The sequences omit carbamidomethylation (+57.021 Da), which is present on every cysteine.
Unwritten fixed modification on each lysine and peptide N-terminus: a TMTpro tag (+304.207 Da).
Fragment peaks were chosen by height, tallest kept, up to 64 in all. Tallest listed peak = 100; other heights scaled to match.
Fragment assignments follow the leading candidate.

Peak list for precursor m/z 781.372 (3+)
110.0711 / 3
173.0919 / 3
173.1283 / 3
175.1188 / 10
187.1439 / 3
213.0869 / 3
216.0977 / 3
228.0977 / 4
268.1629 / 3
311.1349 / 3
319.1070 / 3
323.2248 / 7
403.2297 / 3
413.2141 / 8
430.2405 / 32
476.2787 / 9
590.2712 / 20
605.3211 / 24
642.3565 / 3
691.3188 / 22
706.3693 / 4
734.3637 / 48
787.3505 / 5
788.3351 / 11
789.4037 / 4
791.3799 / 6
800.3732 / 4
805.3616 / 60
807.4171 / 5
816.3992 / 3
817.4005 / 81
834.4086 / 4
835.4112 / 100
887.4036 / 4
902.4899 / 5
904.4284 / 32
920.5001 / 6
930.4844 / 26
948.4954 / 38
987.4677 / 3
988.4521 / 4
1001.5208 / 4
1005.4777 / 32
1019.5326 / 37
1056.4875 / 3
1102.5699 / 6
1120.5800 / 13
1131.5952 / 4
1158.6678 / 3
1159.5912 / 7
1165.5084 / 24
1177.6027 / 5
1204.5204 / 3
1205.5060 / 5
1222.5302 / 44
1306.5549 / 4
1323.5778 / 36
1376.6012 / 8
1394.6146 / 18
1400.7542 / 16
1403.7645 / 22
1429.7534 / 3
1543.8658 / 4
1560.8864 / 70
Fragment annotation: y1 +R (175.1188), y4 +PSA (430.2405), y5 +C (590.2712), y6 +T (691.3188), y7 +N (805.3616), y8 +V (904.4284), y9 +T (1005.4777), y10 +C (1165.5084), y11 +G (1222.5302), y12 +T (1323.5778), y13 +A (1394.6146), b2 +GN (476.2787), b3 +E (605.3211), b4 +E (734.3637), b5 +T (835.4112), b6 +L (948.4954), b7 +A (1019.5326), b8 +T (1120.5800), b9 +G (1177.6027), y4-NH3 (413.2141), y7-H2O (787.3505), y7-NH3 (788.3351), y8-NH3 (887.4036), y9-H2O (987.4677), y9-NH3 (988.4521), y11-H2O (1204.5204), y11-NH3 (1205.5060), y12-NH3 (1306.5549), y13-H2O (1376.6012), b5-H2O (817.4005), b6-H2O (930.4844), b7-H2O (1001.5208), b8-H2O (1102.5699), b9-H2O (1159.5912), a4 (706.3693), a5 (807.4171), a6 (920.5001), AT internal (173.0919), NT internal (216.0977), TGC internal (319.1070)
Best match: GNEETLATGCTVNTCPSAR, almost certain
Calculated mass: 2341.0963 Da
Explained intensity: 81%
From protein: DNA-directed RNA polymerase II subunit GRINL1A (Polr2m, Q91XQ4)
Residues: 139-157
Species: Rattus norvegicus
Observed mass: 2341.094 Da
Residues the ladder does not order: G1-N2, P16-A18

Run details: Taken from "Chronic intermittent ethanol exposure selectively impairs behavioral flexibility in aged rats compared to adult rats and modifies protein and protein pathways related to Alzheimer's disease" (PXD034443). The sample was obtained from Rattus norvegicus. Sample conditions: material: hippocampus; time: aged (70 weeks old at start); tmt mix: ethanol gavage and water gavage rats; fraction: 11. Cleaved with trypsin. The mass spectrometer used for acquisition was Q Exactive HF.